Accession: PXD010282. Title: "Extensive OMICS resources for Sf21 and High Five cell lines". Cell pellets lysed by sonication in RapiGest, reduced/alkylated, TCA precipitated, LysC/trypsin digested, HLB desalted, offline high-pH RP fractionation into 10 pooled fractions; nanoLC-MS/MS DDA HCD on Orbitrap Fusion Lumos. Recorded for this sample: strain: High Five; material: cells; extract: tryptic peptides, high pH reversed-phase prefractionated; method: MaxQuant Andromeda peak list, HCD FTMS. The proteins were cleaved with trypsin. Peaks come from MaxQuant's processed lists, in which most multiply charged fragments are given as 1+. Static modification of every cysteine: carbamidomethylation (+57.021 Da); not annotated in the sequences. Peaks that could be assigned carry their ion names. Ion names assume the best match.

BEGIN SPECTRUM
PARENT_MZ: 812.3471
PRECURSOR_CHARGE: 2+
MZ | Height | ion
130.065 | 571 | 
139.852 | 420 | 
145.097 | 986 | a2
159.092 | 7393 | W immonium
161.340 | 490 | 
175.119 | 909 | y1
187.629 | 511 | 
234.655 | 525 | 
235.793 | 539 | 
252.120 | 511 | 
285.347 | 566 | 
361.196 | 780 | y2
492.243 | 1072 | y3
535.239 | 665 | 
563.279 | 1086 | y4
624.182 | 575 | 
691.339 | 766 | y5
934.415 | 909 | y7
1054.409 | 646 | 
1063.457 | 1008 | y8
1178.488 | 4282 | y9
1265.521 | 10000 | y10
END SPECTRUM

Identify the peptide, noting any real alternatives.
TAWSDENEQAMWR - secure

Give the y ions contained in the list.
y1, y2, y3, y4, y5, y7, y8, y9 and y10.

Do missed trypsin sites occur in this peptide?
No.

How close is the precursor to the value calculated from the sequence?
Referenced to the computed m/z of 812.3465, the error is +0.8 ppm.

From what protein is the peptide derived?
F-BAR domain only protein 2 (LOC113508794, A0A7E5X3C4, Trichoplusia ni), residues 805 to 817.